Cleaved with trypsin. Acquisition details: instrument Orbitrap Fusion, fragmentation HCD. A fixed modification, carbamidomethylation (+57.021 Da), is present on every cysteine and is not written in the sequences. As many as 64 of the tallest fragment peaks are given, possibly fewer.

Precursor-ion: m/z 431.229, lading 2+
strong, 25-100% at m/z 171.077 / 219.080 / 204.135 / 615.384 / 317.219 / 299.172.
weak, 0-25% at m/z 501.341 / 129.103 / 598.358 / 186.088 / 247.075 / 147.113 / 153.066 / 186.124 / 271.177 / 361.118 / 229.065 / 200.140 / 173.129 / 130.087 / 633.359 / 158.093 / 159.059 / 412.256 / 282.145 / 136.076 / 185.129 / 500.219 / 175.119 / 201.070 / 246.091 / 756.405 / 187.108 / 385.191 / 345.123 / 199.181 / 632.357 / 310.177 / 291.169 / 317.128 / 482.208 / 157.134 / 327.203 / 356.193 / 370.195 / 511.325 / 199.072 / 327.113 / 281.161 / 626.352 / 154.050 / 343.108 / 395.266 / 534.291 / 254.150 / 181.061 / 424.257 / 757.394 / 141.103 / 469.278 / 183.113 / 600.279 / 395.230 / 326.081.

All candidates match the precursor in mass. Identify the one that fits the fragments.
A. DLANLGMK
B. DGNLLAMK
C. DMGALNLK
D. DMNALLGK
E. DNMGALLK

D
Matched b and y ions by option: 1 for A, 1 for B, 3 for C, 7 for D and 3 for E.

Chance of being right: 99%
Peak identities: y1-18 (129.103), y1-17 (130.087), y1 (147.113), int AL-28 (157.134), int NA-28 (158.093), int AL (185.129), int NA (186.088), y2-18 (186.124), y2-17 (187.108), y2 (204.135), a2 (219.080), b2-18 (229.065), int MN (246.091), b2 (247.075), int NAL (299.172), int MNA (317.128), y3 (317.219), b3-18 (343.108), b3 (361.118), int NALL (412.256), y5 (501.341), y6-17 (598.358), y6 (615.384)